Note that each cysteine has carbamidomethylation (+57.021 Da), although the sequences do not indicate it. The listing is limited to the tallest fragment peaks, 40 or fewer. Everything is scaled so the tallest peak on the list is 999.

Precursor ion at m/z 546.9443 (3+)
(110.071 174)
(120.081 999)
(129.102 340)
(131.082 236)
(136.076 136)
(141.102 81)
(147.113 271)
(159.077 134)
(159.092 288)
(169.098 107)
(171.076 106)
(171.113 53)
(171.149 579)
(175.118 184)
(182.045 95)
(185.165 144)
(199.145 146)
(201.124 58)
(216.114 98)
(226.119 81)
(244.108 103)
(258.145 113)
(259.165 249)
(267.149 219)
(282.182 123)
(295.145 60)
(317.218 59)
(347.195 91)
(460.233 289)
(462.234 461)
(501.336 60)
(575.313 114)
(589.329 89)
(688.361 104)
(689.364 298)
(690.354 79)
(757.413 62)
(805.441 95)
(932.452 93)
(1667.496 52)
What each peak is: Imm-F 120.081, a2 171.149, y1-H2O 129.102, y1 147.113, Imm-H 110.071, b2 199.145, y5 575.313, y2-H2O 258.145, y3 347.195, y7-CH4SO 757.413
Sequence: VVFFSTHVM[Oxidation]EVAEK
Estimated confidence: 90%
Other contenders: none
Formula: C75H115N17O22S; Theoretical neutral mass: 1637.8123 Da; Mass error: -0.8 ppm; Matched intensity: 41%; Cleavages seen: 4 of 13; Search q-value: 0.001; Precursor neutral mass: 1637.811 Da; Order taken from the database: F3-M9, E10-V11, A12-E13

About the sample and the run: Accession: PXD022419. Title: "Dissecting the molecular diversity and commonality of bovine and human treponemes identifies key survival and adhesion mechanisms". The sample: organism: Treponema pedis; material: cell pellet. Protease for the digest: trypsin. Spectra were acquired on Q Exactive.